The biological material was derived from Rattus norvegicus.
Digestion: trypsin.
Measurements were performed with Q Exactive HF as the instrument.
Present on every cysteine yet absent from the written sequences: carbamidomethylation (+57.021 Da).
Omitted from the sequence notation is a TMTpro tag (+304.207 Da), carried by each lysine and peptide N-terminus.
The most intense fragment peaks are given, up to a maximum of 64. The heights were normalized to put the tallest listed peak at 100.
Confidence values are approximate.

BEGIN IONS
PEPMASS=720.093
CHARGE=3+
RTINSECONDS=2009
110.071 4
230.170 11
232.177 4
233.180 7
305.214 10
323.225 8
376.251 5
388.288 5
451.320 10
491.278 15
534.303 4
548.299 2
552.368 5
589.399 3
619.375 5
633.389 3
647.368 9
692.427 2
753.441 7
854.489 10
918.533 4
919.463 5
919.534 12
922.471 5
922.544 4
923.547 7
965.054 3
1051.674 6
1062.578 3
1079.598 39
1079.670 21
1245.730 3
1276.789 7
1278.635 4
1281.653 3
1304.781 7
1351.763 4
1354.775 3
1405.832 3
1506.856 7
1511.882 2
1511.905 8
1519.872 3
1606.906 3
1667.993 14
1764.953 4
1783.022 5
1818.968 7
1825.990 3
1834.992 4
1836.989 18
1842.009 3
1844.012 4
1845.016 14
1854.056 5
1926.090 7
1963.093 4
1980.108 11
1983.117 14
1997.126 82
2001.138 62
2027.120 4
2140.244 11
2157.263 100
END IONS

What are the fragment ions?
451.320  y(1) +K
552.368  y(2) +T
753.441  y(4) +NS
854.489  y(5) +T
1079.598  y(7) +PQ
1511.905  y(8) +K
1667.993  y(10) +GV
1783.022  y(11) +D
376.251  b(1) +A
491.278  b(2) +D
548.299  b(3) +G
647.368  b(4) +V
1079.670  b(5) +K
1304.781  b(7) +PQ
1405.832  b(8) +T
1519.872  b(9) +N
1606.906  b(10) +S
1062.578  y(7)-NH3
619.375  a(4)
1051.674  a(5)
1276.789  a(7)
589.399  internal GVK
305.214  tag ion

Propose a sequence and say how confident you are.
ADGVKPQTNSTK
ID confidence: 99%
Other candidates: none found